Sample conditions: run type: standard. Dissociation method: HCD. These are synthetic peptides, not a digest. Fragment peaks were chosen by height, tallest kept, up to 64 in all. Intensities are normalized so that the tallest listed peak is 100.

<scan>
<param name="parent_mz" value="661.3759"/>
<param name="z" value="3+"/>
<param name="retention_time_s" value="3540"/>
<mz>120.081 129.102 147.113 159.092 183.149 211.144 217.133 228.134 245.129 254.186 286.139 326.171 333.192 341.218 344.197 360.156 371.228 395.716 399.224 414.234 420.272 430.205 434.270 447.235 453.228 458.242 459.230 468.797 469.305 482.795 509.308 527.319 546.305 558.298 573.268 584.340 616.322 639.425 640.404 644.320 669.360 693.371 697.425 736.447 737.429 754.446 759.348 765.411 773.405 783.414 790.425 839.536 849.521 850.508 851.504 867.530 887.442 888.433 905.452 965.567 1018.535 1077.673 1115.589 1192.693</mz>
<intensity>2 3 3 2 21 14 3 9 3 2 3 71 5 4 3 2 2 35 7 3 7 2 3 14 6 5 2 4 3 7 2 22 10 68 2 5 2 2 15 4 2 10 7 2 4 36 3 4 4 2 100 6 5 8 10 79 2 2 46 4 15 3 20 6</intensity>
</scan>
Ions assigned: 120.081: imm F, 129.102: y1-H2O, 147.113: y1, 159.092: imm W, 183.149: internal LP-CO, 211.144: internal LP, 217.133: internal PF-CO, 228.134: b2, 245.129: internal PF, 286.139: internal DIG, 326.171: internal PLD, 333.192: y2, 341.218: b3, 344.197: internal PFV, 360.156: internal DPF, 395.716: y6^2+, 399.224: internal DIGL, 414.234: internal KDIG, 430.205: y3-NH3, 434.270: b8^2+, 447.235: y3, 453.228: y7^2+, 458.242: internal PFVN, 482.795: b9^2+, 546.305: y4, 558.298: y9^2+, 584.340: b5, 644.320: internal PFVNW, 669.360: internal PLDPFV, 693.371: y5, 697.425: b6, 754.446: b7, 773.405: y6-NH3, 790.425: y6, 839.536: a8, 849.521: b8-H2O, 850.508: b8-NH3, 867.530: b8, 887.442: y7-H2O, 888.433: y7-NH3, 905.452: y7, 1018.535: y8, 1077.673: b10, 1115.589: y9, 1192.693: b11
ID: LNLKDIGLPLDPFVNWK, probability 99%
Share of listed intensity explained: 87%
Cleavages seen: 14 of 16
Neutral mass: 1981.106 Da
Order taken from the database: L1-N2, K4-D5